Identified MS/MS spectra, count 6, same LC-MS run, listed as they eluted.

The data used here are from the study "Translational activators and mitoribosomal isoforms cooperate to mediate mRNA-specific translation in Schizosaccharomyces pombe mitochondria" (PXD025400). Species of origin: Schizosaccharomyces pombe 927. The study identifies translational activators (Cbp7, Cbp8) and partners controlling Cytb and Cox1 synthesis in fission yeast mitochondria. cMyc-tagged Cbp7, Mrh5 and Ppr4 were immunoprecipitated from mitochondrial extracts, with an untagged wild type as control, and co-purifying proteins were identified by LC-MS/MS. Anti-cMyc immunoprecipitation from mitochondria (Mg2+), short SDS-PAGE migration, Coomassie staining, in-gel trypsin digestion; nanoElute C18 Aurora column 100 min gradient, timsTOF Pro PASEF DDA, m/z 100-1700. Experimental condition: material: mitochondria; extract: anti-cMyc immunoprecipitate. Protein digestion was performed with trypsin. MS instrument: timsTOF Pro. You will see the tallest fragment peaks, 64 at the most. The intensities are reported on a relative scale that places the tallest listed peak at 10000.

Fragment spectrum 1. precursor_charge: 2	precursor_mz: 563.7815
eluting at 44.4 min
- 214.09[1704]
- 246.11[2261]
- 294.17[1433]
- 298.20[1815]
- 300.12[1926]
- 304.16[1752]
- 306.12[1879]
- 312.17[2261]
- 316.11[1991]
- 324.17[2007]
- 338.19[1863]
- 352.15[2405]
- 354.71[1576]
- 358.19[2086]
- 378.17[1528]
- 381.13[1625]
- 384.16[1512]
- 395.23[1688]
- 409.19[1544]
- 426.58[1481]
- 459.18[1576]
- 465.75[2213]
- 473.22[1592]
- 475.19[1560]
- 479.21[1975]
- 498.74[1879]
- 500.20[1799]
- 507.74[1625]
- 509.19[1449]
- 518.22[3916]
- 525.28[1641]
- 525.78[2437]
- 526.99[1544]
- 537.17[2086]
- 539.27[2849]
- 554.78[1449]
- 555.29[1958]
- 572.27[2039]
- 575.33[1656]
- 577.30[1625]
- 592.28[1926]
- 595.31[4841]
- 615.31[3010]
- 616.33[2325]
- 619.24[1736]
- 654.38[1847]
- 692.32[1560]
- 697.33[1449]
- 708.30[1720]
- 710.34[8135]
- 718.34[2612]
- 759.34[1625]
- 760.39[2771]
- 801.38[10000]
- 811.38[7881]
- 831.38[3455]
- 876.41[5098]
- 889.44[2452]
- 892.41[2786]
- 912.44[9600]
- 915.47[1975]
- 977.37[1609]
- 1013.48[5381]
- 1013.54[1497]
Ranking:
- LTTTDAEFTK: firm
Mods: none | Bonds covered: 6 of 9
Peak assignments: 395.23 [y3], 595.31 [y5], 710.34 [y6], 811.38 [y7], 912.44 [y8], 1013.48 [y9], 577.30 [y5-H2O], 692.32 [y6-H2O], 554.78 [prec-H2O++]

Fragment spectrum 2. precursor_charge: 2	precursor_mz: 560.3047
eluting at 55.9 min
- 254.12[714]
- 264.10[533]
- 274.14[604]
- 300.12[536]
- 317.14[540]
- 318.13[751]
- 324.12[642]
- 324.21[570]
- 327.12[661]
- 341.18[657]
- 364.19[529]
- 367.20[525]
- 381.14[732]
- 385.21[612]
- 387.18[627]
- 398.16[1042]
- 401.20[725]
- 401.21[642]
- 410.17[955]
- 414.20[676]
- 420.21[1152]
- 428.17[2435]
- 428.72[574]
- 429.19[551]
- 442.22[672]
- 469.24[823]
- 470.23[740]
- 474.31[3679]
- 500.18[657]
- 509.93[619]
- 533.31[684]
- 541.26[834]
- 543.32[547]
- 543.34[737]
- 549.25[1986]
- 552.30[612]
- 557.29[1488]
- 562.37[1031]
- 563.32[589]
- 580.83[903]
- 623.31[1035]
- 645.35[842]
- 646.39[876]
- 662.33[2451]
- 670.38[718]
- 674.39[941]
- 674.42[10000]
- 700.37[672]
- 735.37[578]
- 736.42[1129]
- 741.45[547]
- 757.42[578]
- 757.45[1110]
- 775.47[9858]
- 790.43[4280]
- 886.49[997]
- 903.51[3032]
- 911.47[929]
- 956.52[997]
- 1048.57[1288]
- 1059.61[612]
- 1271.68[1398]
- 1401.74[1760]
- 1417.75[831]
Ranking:
- AGSETISSVLR: good
Mods: none | Bonds covered: 4 of 10
Peak assignments: 474.31 [y4], 674.42 [y6], 775.47 [y7], 1048.57 [y10], 543.32 [y5-H2O], 757.45 [y7-H2O], 886.49 [y8-H2O], 428.17 [b5-H2O], 541.26 [b6-H2O], 274.14 [internal SSV], 318.13 [internal SET]

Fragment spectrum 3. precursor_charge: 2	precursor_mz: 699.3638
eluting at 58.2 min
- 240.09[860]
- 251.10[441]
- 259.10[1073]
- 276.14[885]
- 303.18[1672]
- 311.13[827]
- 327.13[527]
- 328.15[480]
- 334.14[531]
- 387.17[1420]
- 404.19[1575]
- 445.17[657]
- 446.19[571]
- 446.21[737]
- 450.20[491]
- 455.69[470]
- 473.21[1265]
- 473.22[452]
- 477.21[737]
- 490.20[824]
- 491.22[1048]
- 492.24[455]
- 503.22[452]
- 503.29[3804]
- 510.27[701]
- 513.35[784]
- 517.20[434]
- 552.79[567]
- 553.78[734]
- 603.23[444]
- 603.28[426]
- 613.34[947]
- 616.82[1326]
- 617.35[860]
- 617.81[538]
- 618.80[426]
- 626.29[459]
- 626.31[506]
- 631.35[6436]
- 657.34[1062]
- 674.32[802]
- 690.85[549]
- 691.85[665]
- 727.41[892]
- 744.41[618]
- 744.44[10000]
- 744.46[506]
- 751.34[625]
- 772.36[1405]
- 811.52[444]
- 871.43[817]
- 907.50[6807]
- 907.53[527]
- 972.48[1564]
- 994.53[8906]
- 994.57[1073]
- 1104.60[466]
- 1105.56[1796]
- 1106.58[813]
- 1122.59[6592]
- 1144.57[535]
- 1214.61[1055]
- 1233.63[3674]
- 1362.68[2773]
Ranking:
- FQQSYLQSIQR: firm
Mods: none | Bonds covered: 7 of 10
Peak assignments: 303.18 [y2], 503.29 [y4], 631.35 [y5], 744.44 [y6], 907.50 [y7], 994.53 [y8], 1122.59 [y9], 276.14 [b2], 404.19 [b3], 491.22 [b4], 613.34 [y5-H2O], 727.41 [y6-NH3], 1105.56 [y9-NH3], 552.79 [y9-H2O++], 1233.63 [y10-NH3], 616.82 [y10-H2O++], 259.10 [b2-NH3], 387.17 [b3-NH3], 473.21 [b4-H2O], 690.85 [prec-NH3++], 251.10 [internal SY], 492.24 [internal QSYL]

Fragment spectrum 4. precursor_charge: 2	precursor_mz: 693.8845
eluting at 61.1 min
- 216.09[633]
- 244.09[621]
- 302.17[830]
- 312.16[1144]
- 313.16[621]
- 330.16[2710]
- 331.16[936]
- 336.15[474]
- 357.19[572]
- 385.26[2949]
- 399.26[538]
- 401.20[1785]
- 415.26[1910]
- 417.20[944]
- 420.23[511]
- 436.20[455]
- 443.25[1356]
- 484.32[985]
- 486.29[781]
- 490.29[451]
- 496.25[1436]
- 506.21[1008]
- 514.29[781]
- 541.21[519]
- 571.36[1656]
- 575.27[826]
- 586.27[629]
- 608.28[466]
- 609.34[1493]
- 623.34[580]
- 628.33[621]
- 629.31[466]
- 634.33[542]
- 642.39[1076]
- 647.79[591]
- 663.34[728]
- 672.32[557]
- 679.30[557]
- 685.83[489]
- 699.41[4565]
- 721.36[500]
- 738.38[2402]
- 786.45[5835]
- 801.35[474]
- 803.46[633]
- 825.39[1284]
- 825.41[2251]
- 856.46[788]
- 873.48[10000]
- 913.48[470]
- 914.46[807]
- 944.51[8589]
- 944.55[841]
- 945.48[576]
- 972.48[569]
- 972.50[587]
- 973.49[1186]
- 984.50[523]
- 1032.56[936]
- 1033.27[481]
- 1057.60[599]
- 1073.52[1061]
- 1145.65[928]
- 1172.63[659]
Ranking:
- LTDIASSGASVPLR: firm
Mods: none | Bonds covered: 10 of 13
Peak assignments: 385.26 [y3], 484.32 [y4], 571.36 [y5], 642.39 [y6], 699.41 [y7], 786.45 [y8], 873.48 [y9], 944.51 [y10], 1057.60 [y11], 1172.63 [y12], 330.16 [b3], 443.25 [b4], 514.29 [b5], 856.46 [y9-NH3], 628.33 [y13-H2O++], 312.16 [b3-H2O], 984.50 [b11-H2O], 302.17 [a3], 415.26 [a4], 486.29 [a5], 401.20 [internal TDIA]
Probable co-eluting peptide: VSETFSEIYASR, 2+, precursor 694.84. Ions: 609.34 [y5], 738.38 [y6], 825.41 [y7], 972.48 [y8], 1073.52 [y9]

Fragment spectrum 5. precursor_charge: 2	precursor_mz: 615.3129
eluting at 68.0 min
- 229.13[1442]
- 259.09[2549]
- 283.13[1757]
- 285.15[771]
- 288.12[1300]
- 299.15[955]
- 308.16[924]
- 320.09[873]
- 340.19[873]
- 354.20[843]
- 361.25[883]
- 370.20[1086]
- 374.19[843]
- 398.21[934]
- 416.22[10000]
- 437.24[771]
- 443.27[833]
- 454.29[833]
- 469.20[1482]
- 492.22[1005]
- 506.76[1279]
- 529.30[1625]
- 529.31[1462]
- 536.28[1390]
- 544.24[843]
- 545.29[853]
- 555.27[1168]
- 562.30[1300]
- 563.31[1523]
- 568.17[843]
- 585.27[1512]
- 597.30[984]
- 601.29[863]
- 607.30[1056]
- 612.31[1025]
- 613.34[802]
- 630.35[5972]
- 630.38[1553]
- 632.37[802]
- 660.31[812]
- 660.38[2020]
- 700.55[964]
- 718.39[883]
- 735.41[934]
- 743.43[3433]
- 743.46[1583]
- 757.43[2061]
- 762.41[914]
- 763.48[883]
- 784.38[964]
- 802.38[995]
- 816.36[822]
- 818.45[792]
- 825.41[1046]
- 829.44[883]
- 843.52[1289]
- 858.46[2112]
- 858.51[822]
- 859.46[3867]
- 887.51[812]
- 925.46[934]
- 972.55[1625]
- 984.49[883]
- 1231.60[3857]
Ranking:
- EEIDITLPDGK: firm
Mods: none | Bonds covered: 6 of 10
Peak assignments: 416.22 [y4], 529.30 [y5], 630.35 [y6], 743.43 [y7], 858.46 [y8], 259.09 [b2], 398.21 [y4-H2O], 469.20 [b4-H2O]

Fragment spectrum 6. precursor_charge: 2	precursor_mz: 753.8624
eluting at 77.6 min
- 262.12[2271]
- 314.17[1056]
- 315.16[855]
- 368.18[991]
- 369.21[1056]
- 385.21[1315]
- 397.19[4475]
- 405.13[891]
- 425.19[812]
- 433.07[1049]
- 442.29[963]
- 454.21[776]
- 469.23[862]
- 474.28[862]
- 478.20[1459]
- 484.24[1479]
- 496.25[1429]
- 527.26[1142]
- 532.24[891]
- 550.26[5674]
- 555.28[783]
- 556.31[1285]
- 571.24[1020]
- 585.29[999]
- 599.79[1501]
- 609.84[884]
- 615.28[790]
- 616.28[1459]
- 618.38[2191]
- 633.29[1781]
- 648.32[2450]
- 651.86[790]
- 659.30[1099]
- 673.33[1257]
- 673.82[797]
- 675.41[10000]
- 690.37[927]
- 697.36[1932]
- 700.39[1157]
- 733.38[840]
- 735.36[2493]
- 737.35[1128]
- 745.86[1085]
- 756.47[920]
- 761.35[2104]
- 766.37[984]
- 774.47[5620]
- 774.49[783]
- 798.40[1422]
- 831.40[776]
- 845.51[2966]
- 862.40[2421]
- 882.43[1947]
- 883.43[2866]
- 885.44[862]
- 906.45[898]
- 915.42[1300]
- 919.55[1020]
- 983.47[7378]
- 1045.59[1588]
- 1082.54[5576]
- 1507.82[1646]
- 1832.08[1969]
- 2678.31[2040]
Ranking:
- GFGYVTFSDIDSAK: good
Mods: none | Bonds covered: 6 of 13
Peak assignments: 648.32 [y6], 735.36 [y7], 368.18 [y7++], 882.43 [y8], 983.47 [y9], 1082.54 [y10], 262.12 [b3], 425.19 [b4], 397.19 [a4]